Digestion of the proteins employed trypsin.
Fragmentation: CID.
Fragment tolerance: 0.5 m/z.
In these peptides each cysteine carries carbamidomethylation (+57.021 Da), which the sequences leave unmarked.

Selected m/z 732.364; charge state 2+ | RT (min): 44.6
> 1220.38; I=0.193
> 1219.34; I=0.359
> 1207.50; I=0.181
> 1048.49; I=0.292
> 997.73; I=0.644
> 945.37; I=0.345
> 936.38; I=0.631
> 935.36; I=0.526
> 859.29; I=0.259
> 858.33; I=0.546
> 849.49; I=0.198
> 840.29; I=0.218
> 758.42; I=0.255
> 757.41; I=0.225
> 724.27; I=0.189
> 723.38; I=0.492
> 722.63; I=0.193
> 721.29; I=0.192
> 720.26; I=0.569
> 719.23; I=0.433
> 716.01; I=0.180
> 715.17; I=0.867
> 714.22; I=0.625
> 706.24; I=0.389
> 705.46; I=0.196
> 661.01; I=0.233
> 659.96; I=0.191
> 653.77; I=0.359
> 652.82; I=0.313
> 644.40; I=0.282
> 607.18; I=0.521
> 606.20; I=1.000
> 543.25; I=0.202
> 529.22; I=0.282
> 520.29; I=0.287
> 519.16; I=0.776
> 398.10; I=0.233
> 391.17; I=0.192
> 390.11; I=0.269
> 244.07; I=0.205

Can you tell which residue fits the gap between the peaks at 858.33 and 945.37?
Delta = 87.04; match: serine (S) (residue mass 87.03).

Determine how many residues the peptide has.
14 residues long.

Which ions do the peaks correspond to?
390.11 is y3, 398.10 is b5-H2O, 519.16 is y4, 520.29 is y4 iso1, 529.22 is b6, 606.20 is y5, 607.18 is y5 iso1, 644.40 is y12-H2O++, 653.77 is y12++, 719.23 is y6, 723.38 is prec-H2O++, 840.29 is b9-H2O, 858.33 is b9, 859.29 is b9 iso1, 935.36 is y8, 945.37 is b10, 1048.49 is y9

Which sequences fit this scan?
SAVSALSEISENEK
Estimated probability: 99%

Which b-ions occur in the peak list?
b6, b9 and b10.

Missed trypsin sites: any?
It has none.